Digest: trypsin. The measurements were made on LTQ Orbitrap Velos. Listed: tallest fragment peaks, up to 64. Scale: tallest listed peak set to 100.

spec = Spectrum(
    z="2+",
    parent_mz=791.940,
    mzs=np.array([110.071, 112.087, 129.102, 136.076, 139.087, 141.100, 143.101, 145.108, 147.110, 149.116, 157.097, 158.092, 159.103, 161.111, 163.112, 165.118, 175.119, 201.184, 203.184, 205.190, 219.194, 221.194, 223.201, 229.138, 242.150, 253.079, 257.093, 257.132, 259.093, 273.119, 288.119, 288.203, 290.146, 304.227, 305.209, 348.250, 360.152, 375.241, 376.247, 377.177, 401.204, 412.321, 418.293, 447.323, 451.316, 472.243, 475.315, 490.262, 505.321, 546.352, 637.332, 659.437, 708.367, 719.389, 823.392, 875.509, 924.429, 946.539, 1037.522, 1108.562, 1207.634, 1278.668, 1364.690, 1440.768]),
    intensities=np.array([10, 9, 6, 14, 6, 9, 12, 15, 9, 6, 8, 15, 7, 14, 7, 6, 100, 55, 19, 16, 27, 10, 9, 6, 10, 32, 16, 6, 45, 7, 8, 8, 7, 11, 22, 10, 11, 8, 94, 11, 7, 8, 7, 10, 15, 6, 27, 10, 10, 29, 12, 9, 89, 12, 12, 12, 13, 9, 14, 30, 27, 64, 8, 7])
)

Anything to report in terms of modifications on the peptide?
Yes, specifically an iTRAQ 8-plex tag on the N-terminus.

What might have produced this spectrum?
[+304.2054]-AVALTDAFLSDR, high, 99%

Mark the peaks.
| m/z | ion |
|---|---|
| 112.087 | imm(R-NH3) |
| 158.092 | y1-NH3 |
| 175.119 | y1 |
| 273.119 | y2-NH3 |
| 288.119 | TDA internal |
| 290.146 | y2 |
| 305.209 | intact tag |
| 348.250 | a1 |
| 360.152 | y3-NH3 |
| 376.247 | b1 |
| 377.177 | y3 |
| 401.204 | ALTD internal |
| 447.323 | a2 |
| 472.243 | y4-H2O |
| 475.315 | b2 |
| 490.262 | y4 |
| 546.352 | b3 |
| 637.332 | y5 |
| 659.437 | b4 |
| 708.367 | y6 |
| 823.392 | y7 |
| 875.509 | b6 |
| 924.429 | y8 |
| 946.539 | b7 |
| 1037.522 | y9 |
| 1108.562 | y10 |
| 1207.634 | y11 |

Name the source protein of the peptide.
Alpha/beta hydrolase fold-5 domain-containing protein (PTTT1_LOCUS16775, A0A8J9TAI2), residues 414 to 425.

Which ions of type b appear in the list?
b1, b2, b3, b4, b6 and b7.